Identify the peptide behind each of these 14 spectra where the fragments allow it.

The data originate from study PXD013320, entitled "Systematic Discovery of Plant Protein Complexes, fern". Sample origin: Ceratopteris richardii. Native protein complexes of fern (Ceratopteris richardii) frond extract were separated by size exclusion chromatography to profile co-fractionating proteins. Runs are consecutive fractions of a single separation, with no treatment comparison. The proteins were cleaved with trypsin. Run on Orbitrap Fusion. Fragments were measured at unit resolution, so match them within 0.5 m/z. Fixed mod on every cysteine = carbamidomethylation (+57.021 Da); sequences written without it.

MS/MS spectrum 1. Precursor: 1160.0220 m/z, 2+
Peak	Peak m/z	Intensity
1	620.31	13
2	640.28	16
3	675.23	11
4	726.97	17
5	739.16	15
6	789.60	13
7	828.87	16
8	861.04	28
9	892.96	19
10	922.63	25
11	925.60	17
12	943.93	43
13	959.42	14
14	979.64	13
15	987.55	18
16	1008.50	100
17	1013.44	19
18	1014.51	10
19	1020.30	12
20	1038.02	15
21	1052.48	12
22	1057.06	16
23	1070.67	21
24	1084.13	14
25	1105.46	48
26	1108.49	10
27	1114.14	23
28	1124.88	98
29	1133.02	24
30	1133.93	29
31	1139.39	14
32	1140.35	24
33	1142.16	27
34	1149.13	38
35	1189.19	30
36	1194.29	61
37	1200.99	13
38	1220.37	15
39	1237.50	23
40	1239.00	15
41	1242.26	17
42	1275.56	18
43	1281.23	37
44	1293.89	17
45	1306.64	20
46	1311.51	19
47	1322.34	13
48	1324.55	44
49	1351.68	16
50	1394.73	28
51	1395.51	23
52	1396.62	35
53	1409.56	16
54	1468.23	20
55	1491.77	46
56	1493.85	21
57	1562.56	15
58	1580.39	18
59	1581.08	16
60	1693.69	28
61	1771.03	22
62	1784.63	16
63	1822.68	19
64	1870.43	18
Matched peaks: 739.16 y6+, 1008.50 y9+, 1394.73 y13+, 1493.85 y14+, 828.87 y15++, 925.60 b8+, 1311.51 b12+, 1306.64 y12-NH3+
Peptide candidates:
1) TSDDMLYVASEVGVLNM(ox)DESK, very likely
Molecular formula: C96H155N23O39S2 | Order taken from the database: T1-L6, A9-V12, G13-L15, N16-K21

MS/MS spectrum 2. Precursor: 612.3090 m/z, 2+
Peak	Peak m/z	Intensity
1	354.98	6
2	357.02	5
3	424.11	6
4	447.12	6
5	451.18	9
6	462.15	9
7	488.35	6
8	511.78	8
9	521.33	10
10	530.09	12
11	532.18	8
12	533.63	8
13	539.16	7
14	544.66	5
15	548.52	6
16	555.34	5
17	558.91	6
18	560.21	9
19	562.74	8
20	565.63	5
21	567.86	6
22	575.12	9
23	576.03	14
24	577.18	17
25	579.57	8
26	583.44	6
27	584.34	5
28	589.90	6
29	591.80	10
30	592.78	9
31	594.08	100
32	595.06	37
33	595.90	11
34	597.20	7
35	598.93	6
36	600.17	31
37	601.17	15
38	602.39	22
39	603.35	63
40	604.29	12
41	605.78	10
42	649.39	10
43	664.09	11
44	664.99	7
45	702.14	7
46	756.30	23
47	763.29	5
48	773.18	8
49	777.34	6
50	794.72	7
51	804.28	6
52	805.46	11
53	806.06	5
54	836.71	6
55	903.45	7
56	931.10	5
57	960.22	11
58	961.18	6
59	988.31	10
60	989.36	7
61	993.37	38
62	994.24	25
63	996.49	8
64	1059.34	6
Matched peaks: 451.18 y3+, 664.09 y5+, 777.34 y6+, 993.37 y8+, 562.74 y9++, 447.12 b4+, 560.21 b5+, 773.18 b7+, 756.30 b7-NH3+, 603.35 parent-H2O++, 994.24 y8+ M+1
Peptide candidates:
1) VMSEINVEFR, very likely
Molecular formula: C53H86N14O17S | Order taken from the database: S3-E4, N6-V7, E8-R10

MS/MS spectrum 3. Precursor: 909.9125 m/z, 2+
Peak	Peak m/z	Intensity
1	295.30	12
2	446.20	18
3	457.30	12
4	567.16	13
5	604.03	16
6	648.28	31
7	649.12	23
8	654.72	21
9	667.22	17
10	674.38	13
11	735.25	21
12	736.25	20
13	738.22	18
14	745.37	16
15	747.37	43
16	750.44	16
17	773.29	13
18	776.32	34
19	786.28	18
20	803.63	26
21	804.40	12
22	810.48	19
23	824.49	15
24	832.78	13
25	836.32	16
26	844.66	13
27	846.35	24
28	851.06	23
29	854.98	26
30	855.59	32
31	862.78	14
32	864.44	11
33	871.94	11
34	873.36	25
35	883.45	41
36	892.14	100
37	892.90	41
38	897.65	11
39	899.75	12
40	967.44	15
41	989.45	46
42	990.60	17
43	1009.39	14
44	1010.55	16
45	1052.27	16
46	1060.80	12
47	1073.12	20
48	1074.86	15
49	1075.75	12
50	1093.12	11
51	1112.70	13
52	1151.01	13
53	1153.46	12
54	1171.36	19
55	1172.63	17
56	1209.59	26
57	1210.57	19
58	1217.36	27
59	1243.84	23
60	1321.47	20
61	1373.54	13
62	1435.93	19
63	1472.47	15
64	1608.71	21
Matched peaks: 648.28 y6+, 747.37 y7+, 846.35 y8+, 1009.39 y9+, 1172.63 y10+, 810.48 b7+, 1153.46 b10-H2O+
Peptide candidates:
1) DIFEAAYYVVDDGEGR, very likely
Molecular formula: C81H115N19O29 | Order taken from the database: D1-A6, D11-R16

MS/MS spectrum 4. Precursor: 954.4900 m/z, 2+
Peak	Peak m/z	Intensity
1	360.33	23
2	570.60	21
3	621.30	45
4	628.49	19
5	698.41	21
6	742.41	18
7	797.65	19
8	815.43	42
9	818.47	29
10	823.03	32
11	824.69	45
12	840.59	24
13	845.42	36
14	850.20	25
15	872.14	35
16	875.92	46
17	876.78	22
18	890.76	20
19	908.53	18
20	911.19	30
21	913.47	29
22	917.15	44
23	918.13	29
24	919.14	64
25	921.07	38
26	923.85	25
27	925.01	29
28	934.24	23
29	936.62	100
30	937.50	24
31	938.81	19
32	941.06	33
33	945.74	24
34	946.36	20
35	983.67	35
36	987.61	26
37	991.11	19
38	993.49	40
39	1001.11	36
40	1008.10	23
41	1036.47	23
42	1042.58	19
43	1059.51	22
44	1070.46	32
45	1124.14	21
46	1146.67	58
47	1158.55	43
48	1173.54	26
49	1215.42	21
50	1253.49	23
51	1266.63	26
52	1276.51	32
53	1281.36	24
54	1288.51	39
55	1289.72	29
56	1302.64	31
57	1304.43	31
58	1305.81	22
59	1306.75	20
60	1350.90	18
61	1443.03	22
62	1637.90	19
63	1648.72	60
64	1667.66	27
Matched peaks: 850.20 y7+, 921.07 y8+, 1036.47 y9+, 1173.54 y10+, 872.14 b7+, 1288.51 b11+, 824.69 y14++ or b14++
Peptide candidates:
1) LFVLDFHDAVMPYVNK, very likely
Molecular formula: C91H134N20O23S | Order taken from the database: L1-F6, V10-M11, P12-K16

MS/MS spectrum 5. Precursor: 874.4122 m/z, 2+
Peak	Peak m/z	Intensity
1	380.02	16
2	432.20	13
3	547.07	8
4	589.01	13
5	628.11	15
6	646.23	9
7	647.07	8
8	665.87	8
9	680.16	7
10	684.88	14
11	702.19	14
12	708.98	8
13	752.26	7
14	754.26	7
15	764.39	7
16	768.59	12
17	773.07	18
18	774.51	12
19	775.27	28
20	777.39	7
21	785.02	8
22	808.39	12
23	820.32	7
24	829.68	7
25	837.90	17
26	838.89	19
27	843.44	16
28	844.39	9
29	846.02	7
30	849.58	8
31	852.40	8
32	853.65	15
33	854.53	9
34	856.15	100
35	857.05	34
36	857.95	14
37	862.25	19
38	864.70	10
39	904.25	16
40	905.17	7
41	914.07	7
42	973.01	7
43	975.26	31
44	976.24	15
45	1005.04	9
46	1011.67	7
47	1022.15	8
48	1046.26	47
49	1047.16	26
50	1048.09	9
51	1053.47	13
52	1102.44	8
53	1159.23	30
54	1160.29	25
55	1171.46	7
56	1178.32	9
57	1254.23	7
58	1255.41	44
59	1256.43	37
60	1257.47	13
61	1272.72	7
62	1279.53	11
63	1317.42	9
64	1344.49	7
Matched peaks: 432.20 y4+, 547.07 y5+, 775.27 y7+, 904.25 y8+, 975.26 y9+, 1046.26 y10+, 1159.23 y11+, 589.01 b6+, 702.19 b7+, 773.07 b8+, 1255.41 y12-NH3+, 905.17 y8+ M+1, 976.24 y9+ M+1, 1047.16 y10+ M+1, 1160.29 y11+ M+1, 1256.43 y12-NH3+ M+1
Peptide candidates:
1) ESGMAIIAAEDLDDAAR, near certain
Molecular formula: C71H118N20O29S | Order taken from the database: E1-I6, D11-L12, D14-R17

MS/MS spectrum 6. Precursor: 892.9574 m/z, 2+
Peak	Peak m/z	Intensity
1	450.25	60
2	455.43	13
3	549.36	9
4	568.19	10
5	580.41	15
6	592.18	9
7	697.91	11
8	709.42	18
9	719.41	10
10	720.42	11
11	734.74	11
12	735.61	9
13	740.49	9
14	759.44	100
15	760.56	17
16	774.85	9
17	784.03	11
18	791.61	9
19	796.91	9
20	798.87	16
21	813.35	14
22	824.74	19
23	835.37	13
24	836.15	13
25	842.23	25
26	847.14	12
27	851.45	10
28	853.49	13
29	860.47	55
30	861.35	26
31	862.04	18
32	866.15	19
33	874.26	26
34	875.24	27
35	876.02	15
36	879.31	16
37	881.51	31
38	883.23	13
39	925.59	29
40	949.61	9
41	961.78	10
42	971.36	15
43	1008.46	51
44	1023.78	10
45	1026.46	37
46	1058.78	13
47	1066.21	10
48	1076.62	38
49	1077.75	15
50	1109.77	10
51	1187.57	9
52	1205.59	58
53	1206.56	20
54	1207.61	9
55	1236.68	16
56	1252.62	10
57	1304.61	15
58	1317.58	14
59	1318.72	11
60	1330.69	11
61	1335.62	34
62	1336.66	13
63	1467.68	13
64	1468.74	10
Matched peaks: 450.25 y4+, 549.36 y5+, 759.44 y7+, 860.47 y8+, 1076.62 y10+, 1205.59 y11+, 1304.61 y12+, 1467.68 y13+, 784.03 y14++, 580.41 b5+, 709.42 b6+, 925.59 b8+, 1026.46 b9+, 1236.68 b11+, 1335.62 b12+, 1187.57 y11-H2O+, 1008.46 b9-H2O+, 1317.58 b12-H2O+, 760.56 y7+ M+1, 861.35 y8+ M+1, 1077.75 y10+ M+1, 1206.56 y11+ M+1, 1318.72 b12-H2O+ M+1, 1336.66 b12+ M+1, 1468.74 y13+ M+1
Peptide candidates:
1) AFVYVEDTTPLVSTSR, near certain
Molecular formula: C80H125N19O27 | Order taken from the database: A1-F2, D7-T8, P10-L11, S13-R16

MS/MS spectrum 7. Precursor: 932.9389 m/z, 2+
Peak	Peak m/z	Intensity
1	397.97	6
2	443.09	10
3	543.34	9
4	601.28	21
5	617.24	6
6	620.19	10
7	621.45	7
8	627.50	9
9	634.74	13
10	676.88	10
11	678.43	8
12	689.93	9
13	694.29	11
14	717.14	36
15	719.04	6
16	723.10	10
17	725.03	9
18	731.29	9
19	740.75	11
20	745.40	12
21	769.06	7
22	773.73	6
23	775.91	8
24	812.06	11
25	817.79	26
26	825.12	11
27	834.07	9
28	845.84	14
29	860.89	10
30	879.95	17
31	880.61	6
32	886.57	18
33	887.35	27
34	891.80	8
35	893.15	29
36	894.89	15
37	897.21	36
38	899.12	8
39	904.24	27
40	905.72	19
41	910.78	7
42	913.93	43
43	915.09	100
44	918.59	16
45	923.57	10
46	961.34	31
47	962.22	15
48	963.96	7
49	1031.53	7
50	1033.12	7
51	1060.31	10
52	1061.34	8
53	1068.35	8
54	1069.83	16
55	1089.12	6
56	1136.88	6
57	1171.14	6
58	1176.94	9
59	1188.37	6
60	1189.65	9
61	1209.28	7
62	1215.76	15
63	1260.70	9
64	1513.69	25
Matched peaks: 620.19 y7+, 961.34 y12+, 1060.31 y13+, 1260.70 y15+, 725.03 y17++, 817.79 y19++, 1188.37 b13+, 887.35 y11-NH3+ or b9-NH3+, 904.24 b9+ or y11+, 962.22 y12+ M+1
Peptide candidates:
1) MVGESTEAVGAGVGGGSSNAK, very likely
Molecular formula: C74H125N23O31S | Order taken from the database: M1-V2, G3-E4, S5-T6, E7-A8, G10-V13, G15-K21

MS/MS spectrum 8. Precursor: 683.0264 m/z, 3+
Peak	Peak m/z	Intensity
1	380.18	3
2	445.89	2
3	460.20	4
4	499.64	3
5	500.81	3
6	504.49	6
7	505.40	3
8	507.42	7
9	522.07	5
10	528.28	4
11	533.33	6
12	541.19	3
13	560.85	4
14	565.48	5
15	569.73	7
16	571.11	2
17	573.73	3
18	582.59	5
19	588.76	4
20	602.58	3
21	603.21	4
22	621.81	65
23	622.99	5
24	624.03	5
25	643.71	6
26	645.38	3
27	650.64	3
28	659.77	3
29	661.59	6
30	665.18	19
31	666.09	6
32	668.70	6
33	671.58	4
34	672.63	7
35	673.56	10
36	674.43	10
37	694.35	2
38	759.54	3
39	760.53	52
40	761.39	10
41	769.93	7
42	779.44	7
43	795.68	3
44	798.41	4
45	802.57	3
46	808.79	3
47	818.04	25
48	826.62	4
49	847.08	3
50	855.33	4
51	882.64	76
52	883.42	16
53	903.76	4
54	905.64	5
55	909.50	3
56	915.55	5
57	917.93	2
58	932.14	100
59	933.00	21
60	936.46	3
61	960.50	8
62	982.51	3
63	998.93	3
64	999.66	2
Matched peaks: 982.51 y8+, 760.53 y12++, 818.04 y13++, 882.64 y14++, 932.14 y15++, 621.81 y15+++, 528.28 b5+, 909.50 b8+
Peptide candidates:
1) ALVEDPHFRPYVELYAK, near certain
Molecular formula: C97H143N23O26 | Order taken from the database: A1-L2, P6-F8, P10-K17

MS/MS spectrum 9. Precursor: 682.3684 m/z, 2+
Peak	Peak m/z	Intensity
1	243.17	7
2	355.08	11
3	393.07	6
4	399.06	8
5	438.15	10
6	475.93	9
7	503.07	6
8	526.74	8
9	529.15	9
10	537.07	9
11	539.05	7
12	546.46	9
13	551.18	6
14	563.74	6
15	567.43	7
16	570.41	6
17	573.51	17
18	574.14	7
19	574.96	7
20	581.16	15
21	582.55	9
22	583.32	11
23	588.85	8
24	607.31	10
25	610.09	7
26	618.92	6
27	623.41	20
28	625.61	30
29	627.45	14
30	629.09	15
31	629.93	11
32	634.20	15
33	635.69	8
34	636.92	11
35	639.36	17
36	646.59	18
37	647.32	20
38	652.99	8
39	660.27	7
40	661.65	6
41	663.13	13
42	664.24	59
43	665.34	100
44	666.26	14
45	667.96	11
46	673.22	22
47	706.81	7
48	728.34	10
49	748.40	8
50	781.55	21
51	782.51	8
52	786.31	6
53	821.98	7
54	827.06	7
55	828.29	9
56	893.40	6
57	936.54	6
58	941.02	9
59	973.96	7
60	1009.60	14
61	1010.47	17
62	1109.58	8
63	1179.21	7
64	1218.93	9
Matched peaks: 634.20 y6+, 781.55 y7+, 1009.60 y9+, 625.61 y12++, 355.08 b4+, 583.32 b6+, 673.22 parent-H2O++, 782.51 y7+ M+1
Peptide candidates:
1) LAAVDLFAEMGVK, near certain
Molecular formula: C62H102N14O18S | Order taken from the database: A2-V4, D5-L6, A8-K13

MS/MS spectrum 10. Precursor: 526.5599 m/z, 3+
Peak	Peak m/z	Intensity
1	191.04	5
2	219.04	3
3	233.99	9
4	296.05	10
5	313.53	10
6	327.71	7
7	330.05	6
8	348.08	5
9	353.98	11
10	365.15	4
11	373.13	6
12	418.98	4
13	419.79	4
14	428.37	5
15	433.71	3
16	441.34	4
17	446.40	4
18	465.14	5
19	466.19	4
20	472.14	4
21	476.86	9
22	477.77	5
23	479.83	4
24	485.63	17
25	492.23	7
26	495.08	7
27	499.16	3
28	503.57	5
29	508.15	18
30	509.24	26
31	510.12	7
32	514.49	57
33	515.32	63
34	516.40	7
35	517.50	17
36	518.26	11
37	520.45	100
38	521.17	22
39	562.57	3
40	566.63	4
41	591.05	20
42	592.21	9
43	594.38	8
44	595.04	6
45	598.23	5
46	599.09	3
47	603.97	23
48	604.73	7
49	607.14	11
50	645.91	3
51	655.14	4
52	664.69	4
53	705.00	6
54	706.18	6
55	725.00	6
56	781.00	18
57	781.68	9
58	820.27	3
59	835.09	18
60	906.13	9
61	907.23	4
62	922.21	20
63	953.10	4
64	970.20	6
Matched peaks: 233.99 y2+, 365.15 y3+, 591.05 y5+, 296.05 y5++, 906.13 y8+, 603.97 y10++, 607.14 b11++, 353.98 b4-H2O+, 485.63 b9-NH3++ or b9-H2O++, 520.45 parent-H2O+++, 592.21 y5+ M+1, 907.23 y8+ M+1
Peptide candidates:
1) QGGEYHSNNPEMSK, near certain
Molecular formula: C64H96N20O25S | Order taken from the database: Q1-E4, Y5-H6, S7-N9, P10-E11, S13-K14

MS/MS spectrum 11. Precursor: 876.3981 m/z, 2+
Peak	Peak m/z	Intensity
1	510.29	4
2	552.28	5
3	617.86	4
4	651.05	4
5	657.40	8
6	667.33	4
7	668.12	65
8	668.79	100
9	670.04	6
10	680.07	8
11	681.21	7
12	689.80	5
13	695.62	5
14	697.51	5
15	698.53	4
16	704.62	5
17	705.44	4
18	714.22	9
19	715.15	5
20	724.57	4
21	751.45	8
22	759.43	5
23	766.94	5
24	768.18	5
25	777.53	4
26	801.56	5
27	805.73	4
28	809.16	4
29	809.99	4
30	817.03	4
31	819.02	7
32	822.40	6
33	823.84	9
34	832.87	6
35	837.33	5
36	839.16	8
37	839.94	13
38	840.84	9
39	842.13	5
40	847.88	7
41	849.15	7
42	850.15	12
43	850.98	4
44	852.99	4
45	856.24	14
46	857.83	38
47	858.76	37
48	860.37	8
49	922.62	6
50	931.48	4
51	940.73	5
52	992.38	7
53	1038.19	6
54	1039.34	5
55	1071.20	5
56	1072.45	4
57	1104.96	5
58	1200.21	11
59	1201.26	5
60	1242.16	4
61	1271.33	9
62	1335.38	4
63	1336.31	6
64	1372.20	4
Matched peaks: 510.29 y4+, 657.40 y5+, 714.22 y6+, 1200.21 y10+, 1271.33 y11+, 552.28 b5+, 1038.19 b9+, 715.15 y6+ M+1, 1039.34 b9+ M+1, 1201.26 y10+ M+1
Peptide candidates:
1) AYM(ox)VAEEDIGM(ox)YTVK, very likely
Molecular formula: C76H118N16O27S2 | Order taken from the database: A1-V4, E6-I9, Y12-K15

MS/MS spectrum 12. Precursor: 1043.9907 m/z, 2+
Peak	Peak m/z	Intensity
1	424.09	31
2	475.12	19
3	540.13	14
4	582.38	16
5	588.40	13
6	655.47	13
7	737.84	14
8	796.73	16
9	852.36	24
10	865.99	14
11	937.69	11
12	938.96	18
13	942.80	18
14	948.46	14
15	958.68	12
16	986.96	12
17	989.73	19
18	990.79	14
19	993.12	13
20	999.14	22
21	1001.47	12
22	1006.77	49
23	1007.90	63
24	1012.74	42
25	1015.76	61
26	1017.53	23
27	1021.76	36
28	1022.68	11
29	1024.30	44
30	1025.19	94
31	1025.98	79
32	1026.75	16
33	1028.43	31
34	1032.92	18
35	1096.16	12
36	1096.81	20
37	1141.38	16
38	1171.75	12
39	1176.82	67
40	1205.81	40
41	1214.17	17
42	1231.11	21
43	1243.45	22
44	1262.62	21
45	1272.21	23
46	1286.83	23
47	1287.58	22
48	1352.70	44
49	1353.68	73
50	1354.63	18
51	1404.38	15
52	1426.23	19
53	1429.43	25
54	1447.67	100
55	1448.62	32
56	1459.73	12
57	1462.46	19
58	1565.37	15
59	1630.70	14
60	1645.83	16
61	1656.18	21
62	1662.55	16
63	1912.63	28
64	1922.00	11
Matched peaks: 937.69 y8+, 1447.67 y13+, 1912.63 b17+, 1630.70 b15-H2O+, 1448.62 y13+ M+1
Peptide candidates:
1) ELM(ox)SYPSPDNVQTAVTYR, toss-up

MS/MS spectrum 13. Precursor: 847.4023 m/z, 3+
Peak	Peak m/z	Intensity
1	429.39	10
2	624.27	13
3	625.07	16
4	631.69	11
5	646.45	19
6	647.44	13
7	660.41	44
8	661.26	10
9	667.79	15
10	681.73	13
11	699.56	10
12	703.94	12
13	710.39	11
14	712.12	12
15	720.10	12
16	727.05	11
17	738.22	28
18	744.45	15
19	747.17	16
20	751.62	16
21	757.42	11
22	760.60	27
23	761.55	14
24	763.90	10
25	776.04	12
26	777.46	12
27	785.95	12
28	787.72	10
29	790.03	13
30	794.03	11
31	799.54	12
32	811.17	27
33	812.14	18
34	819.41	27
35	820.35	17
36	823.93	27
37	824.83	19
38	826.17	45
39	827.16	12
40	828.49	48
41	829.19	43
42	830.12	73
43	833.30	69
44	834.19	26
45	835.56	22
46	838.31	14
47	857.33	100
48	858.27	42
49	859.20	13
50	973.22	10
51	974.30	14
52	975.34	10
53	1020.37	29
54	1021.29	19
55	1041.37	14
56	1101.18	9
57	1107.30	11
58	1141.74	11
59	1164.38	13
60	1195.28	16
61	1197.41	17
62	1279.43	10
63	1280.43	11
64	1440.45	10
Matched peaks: 857.33 y9+, 1020.37 y10+, 1107.30 y11+, 1164.38 y12+, 1279.43 y13+, 720.10 y14++, 826.17 b8+, 973.22 b9+, 1101.18 b10+, 1197.41 b23++, 833.30 b15-H2O++, 827.16 b8+ M+1, 858.27 y9+ M+1, 1021.29 y10+ M+1
Peptide candidates:
1) VSGHCTAIFQCDGSYPSVSGAVLK, very likely
Molecular formula: C109H170N30O36S2 | Order taken from the database: V1-I8, P16-L23

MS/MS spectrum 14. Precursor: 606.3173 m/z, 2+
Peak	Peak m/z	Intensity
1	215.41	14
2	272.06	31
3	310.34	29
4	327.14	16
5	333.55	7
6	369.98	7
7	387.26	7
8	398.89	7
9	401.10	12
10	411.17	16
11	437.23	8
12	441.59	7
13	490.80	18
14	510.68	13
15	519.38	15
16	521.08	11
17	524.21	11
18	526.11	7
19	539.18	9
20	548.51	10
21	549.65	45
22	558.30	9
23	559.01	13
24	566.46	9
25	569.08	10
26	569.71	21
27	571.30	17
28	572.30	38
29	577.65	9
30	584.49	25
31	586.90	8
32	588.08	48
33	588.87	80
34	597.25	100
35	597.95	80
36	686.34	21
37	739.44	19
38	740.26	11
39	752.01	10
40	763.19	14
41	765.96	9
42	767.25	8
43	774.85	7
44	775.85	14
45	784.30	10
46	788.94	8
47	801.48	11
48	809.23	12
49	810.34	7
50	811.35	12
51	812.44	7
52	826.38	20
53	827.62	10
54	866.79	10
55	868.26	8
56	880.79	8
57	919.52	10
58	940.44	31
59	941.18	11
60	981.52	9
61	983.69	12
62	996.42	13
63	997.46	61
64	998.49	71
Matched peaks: 411.17 y3+, 524.21 y4+, 739.44 y6+, 826.38 y7+, 940.44 y8+, 997.46 y9+, 549.65 y10++, 272.06 b3+, 801.48 b8+, 784.30 b8-NH3+, 597.25 parent-H2O++, 740.26 y6+ M+1
Peptide candidates:
1) ITGNSQSITYK, near certain
Molecular formula: C52H86N14O19 | Order taken from the database: Q6-S7, T9-K11